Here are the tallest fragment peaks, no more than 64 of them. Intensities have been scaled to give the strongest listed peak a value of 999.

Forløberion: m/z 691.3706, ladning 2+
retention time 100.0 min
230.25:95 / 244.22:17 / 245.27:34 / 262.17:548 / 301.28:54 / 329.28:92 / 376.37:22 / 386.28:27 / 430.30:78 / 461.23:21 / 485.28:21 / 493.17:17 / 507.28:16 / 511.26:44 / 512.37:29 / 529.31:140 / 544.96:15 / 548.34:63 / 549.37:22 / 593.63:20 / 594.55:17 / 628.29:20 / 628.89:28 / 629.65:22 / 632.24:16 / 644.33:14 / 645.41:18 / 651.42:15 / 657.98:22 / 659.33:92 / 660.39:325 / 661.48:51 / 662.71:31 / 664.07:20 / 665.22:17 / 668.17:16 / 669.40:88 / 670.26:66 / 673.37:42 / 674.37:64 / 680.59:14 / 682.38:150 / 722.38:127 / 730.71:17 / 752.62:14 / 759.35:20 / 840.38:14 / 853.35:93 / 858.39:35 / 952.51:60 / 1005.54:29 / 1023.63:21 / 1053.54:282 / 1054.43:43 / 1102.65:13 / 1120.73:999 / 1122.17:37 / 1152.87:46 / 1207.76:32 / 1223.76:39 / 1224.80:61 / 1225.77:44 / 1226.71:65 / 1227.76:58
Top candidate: [+229.1629]-VTVMPTFDSR [0.99]
Calculated monoisotopic mass: 1380.7274 Da | Mass error: -0.6 ppm | Explained intensity: 67% | Protein match: Uncharacterized protein (PAPYR_6531, A0ABQ8UEZ3) | Protein's organism: Paratrimastix pyriformis | Observed mass: 1380.727 Da | Order not shown by the fragments: P5-T6
Fragment ions:
ion	m/z
y2	262.17
a1	301.28
b1	329.28
b2	430.30
b3	529.31
b4	660.39
b4+i	661.48
p-H2O^2	682.38
y6	722.38
y7	853.35
b6	858.39
y8	952.51
b7	1005.54
y9	1053.54
y9+i	1054.43
b8-H2O	1102.65
b8	1120.73
b9	1207.76

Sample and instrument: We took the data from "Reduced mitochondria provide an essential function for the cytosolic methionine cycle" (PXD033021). Sample from Paratrimastix pyriformis. Conditions of this sample: material: cells; tmt channels: differential centrifugation subcellular fractions (LOPIT). Digestion enzyme: trypsin. The mass spectrometer used was Orbitrap Fusion, with CID as the fragmentation method. Expect fragment mass errors of up to 0.5 m/z.